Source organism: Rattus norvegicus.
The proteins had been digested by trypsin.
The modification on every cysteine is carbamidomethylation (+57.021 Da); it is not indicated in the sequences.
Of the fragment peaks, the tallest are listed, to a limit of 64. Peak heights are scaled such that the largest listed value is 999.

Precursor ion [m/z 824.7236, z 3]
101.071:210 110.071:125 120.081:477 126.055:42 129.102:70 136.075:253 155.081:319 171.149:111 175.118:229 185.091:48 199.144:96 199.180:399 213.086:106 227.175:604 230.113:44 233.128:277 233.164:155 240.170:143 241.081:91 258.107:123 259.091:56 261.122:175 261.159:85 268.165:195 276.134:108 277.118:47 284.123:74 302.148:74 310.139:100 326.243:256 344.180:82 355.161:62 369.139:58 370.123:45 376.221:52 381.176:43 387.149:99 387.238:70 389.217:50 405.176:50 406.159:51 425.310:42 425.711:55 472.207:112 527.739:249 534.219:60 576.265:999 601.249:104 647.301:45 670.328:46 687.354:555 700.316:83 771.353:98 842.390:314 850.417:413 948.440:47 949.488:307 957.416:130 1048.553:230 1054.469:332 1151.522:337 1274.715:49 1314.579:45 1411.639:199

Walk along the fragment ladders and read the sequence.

Precursor m/z = 824.7236, charge = 3+, neutral mass = 2471.149 Da.

The y ladder begins at 19.018 (water plus a proton) and is read from the C-terminus:
y1 175.118: +156.100 = R
y3 472.207: +297.089 = a gap that fits C(+57.02) + H (order open)
y4 601.249: +129.042 = E
y5 700.316: +99.067 = V
y6 771.353: +71.037 = A
y7 842.390: +71.037 = A
y8 957.416: +115.026 = D
y9 1054.469: +97.053 = P
y10 1151.522: +97.053 = P
y11 1314.579: +163.057 = Y
y12 1411.639: +97.060 = P
Subtracting the last y ion from MH+: 1060.52 = a gap of unknown composition

Starting from a proton (1.007), the b series reads from the N-terminus:
b2 261.159: +260.152 = a gap that fits F + L/I (order open)
b3 389.217: +128.058 = Q
b5 647.301: +258.084 = a mass that would fit E + E
b? 948.440: +301.139 = a gap of unknown composition

Between the cleavages of b 948.440 and y 1411.639, by the precursor mass: 113.08 = L/I

That gives <260.152>Q<258.084><301.139>LPYPPDAAVE<297.089>R; these steps do not settle the rest. Mass does not tell L from I, so L stands for either.

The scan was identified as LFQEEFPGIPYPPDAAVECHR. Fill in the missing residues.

LF weighs 260.152, for the gap of 260.152.
EE weighs 258.085, for the gap of 258.084.
FPG weighs 301.143, for the gap of 301.139.
C(cam)H weighs 297.090, for the gap of 297.089.
The peptide's calculated mass is 2471.158 Da.

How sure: 0.99
Assigned peaks: 101.071 imm. Q | 110.071 imm. H | 120.081 imm. F | 136.075 imm. Y | 155.081 int. PG | 175.118 y1 | 185.091 int. PD-CO | 213.086 int. PD | 230.113 int. QE-CO | 233.128 int. PY-CO | 233.164 a2 | 241.081 int. EE-H2O | 258.107 int. QE | 259.091 int. EE | 261.122 int. PY | 261.159 b2 | 268.165 int. PGI | 276.134 int. FQ | 277.118 int. EF | 284.123 int. PDA | 302.148 int. FPG | 310.139 int. PPD | 355.161 int. PDAA | 369.139 int. QEE-H2O | 381.176 int. PPDA | 387.149 int. QEE | 389.217 b3 | 405.176 int. FQE | 406.159 int. EEF | 472.207 y3 | 527.739 y9 2+ | 534.219 int. FQEE | 576.265 y10 2+ | 601.249 y4 | 647.301 b5 | 700.316 y5 | 771.353 y6 | 842.390 y7 | 948.440 b8 | 957.416 y8 | 1054.469 y9 | 1151.522 y10 | 1314.579 y11 | 1411.639 y12